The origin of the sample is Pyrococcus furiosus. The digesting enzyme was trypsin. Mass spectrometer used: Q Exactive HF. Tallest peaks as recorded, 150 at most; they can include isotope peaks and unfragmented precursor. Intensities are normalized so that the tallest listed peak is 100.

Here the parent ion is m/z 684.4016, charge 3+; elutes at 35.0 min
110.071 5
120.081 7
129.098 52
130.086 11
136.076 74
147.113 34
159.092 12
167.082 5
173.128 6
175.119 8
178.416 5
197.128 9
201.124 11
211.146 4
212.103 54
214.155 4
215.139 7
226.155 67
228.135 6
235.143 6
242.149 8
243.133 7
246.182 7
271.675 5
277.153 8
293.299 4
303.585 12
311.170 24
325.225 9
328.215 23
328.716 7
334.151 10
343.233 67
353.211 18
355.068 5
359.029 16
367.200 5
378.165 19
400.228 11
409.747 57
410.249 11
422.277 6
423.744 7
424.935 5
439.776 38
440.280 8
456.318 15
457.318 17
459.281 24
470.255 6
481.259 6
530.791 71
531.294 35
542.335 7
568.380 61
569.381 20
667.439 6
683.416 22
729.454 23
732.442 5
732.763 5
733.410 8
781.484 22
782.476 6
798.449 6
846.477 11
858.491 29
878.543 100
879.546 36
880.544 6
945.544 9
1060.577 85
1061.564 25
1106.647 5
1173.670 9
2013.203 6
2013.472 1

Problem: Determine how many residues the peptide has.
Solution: The peptide has 18 residues.

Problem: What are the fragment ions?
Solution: y(8) (878.543); b(9) (1060.577); imm. Y (136.076); b(9)²⁺ (530.791); y(3) (343.233); internal PK (226.155); y(5) (568.380); internal PN (212.103); y(8)²⁺ (439.776); y(8)+i (879.546); b(9)²⁺+i (531.294); y(1) (147.113); internal PNV (311.170); y(7) (781.484); y(5)+i (569.381); internal YVD (378.165); b(7) (846.477); b(3) (400.228); y(1)-NH3 (130.086); b(8) (945.544); b(10) (1173.670); internal VP (197.128); y(3)-H2O (325.225); y(8)²⁺+i (440.280); b(13)-H2O²⁺ (733.410); internal LY (277.153); b(7)²⁺ (423.744); y(2) (246.182); internal VPKP (422.277); y(8)+2i (880.544); y(10) (1106.647); y(13)-H2O²⁺ (732.442); internal IP (211.146)

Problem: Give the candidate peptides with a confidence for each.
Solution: RKDGILYVDIPNVPKPVK, 0.90

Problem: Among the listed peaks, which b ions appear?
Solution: b3, b7, b8, b9 and b10.